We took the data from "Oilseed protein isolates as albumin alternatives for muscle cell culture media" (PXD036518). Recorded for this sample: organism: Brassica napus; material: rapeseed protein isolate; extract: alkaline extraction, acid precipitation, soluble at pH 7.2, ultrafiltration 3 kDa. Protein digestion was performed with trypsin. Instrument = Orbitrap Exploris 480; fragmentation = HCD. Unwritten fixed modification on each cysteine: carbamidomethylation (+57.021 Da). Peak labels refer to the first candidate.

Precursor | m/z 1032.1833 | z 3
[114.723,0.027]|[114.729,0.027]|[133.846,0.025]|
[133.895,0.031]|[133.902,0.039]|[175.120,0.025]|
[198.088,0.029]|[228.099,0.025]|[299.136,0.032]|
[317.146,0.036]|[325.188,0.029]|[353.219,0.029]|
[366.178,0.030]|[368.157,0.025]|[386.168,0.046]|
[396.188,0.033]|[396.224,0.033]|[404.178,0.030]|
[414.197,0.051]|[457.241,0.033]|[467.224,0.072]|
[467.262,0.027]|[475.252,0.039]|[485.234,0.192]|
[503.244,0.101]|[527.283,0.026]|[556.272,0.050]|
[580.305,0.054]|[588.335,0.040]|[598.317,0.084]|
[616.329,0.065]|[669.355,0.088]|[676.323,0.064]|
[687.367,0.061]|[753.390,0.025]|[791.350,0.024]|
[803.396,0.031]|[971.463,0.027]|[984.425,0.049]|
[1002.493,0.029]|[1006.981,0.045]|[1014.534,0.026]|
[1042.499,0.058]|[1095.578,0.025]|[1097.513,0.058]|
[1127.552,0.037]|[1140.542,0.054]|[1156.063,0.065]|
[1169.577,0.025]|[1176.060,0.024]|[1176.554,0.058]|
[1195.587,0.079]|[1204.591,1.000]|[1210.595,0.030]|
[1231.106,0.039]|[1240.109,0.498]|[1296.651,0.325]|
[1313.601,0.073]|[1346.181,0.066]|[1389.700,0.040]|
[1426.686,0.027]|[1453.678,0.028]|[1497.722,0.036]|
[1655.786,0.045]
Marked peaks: y5 676.32 | y6 791.35 | y10 1176.55 | y11 1313.60 | y12 1426.69 | y13 1497.72 | y15 1655.79 | y18(2+) 971.46 | y19(2+) 1006.98 | y20(2+) 1042.50 | y22(2+) 1127.55 | y23(2+) 1156.06 | y24(2+) 1204.59 | y25(2+) 1240.11 | y26(2+) 1296.65 | y27(2+) 1346.18 | y28(2+) 1389.70 | b4 317.15 | b5 404.18 | b6 503.24 | b7 616.33 | b8 687.37 | y24-18(2+) 1195.59 | y25-18(2+) 1231.11 | b3-18 198.09 | b4-18 299.14 | b5-18 386.17 | b6-18 485.23 | b7-18 598.32 | b8-18 669.36 | a6 475.25 | a7 588.34 | internal PGGI 325.19 | internal PGGIA 396.22 | internal PGGIAA 467.26
Peptide call: ASGTSVIAPGGIAASAQSAAIHNATVDRDEEK
Confidence: firm
Modifications: none
Calculated monoisotopic mass: 3093.5327 Da
Intensity explained: 78%
Bond coverage: 17 of 31
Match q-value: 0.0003